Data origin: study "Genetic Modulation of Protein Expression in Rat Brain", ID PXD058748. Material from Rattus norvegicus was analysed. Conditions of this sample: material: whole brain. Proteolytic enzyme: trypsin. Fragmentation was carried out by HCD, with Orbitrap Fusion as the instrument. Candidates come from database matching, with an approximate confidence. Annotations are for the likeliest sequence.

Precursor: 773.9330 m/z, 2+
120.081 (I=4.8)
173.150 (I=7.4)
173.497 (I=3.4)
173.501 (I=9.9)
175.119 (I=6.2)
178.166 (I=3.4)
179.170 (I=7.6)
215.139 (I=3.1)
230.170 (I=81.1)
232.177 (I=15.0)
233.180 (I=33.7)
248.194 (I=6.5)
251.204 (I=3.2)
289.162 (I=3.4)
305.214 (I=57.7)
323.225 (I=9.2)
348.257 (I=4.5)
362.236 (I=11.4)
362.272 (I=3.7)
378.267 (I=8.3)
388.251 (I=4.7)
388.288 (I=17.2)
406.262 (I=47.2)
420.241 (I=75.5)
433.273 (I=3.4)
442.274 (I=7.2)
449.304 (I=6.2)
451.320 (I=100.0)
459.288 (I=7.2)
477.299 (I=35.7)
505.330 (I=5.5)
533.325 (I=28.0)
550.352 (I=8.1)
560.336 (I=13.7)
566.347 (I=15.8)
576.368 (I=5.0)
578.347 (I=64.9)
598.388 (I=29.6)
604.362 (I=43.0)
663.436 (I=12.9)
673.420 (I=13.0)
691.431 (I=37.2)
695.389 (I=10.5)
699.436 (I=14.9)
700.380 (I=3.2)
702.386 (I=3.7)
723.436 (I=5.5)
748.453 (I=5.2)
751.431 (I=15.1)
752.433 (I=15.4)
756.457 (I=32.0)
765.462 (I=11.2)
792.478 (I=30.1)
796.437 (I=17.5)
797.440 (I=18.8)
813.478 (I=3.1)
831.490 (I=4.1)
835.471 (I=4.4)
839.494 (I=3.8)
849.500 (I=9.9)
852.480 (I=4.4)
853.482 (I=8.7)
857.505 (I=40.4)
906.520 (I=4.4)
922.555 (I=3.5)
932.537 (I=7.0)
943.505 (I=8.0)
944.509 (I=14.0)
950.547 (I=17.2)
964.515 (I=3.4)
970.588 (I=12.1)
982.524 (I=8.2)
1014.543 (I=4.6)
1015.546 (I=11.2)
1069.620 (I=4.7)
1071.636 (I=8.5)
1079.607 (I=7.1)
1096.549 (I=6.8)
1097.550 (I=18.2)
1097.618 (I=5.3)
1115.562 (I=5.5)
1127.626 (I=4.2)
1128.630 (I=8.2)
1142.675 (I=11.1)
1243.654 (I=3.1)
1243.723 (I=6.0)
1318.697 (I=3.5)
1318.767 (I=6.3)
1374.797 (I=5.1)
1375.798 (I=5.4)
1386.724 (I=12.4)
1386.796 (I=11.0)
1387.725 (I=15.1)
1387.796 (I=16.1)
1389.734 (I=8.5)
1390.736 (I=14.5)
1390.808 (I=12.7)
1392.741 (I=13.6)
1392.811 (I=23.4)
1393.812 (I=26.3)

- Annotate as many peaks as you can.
  y1 at 451.320, y2 at 566.347, y3 at 695.389, y4 at 796.437, y5 at 943.505, y6 at 1014.543, y7 at 1127.626, b1 at 420.241, b2 at 533.325, b3 at 604.362, b4 at 751.431, b5 at 852.480, b7 at 1096.549, a2 at 505.330, a3 at 576.368, a4 at 723.436, immonium F at 120.081, intact tag at 305.214

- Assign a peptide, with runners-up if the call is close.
  (tmtpro)-DLAFTEDK(tmtpro) [almost certain]

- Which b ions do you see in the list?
  b1, b2, b3, b4, b5 and b7.

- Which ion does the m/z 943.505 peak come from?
  m/z 943.505 is y5: the last 5 residues (FTEDK), charge 1+.

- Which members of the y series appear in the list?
  y1, y2, y3, y4, y5, y6 and y7.